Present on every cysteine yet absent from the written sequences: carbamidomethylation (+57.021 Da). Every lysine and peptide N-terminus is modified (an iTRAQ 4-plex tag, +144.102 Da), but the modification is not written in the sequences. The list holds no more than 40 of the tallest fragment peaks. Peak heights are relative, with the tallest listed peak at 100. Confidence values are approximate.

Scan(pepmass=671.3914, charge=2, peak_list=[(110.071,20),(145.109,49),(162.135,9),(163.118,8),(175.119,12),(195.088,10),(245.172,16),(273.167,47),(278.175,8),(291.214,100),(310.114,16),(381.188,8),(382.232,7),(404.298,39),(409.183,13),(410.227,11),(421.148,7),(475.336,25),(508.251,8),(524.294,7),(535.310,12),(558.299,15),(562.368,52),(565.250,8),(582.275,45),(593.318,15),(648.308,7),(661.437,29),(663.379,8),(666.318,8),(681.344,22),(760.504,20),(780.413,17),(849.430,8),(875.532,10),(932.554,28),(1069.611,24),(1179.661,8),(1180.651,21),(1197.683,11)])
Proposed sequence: QHGDVVSAIK
Conf.: firm, 99%
Formula: C53[13C]6H100N16[15N]2O17 | Monoisotopic mass: 1340.7656 Da | Explained intensity: 80% | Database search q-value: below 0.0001 | Organism: Mus musculus | Measured neutral mass: 1340.768 Da
Ion assignments:
291.214 y1
562.368 y4
145.109 cleaved tag
273.167 b1
582.275 b4
404.298 y2
661.437 y5
932.554 y8
475.336 y3
1069.611 y9
681.344 b5
760.504 y6
110.071 H immonium
780.413 b6
245.172 a1
310.114 internal HGD
409.183 internal HGDV
535.310 y9 2+
410.227 b2
875.532 y7
195.088 internal HG
849.430 b7-H2O
565.250 b4-NH3
382.232 a2

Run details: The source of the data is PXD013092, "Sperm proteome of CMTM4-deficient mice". Species of origin: Mus musculus. Proteolytic enzyme: trypsin. Measurements were performed with Q Exactive as the instrument.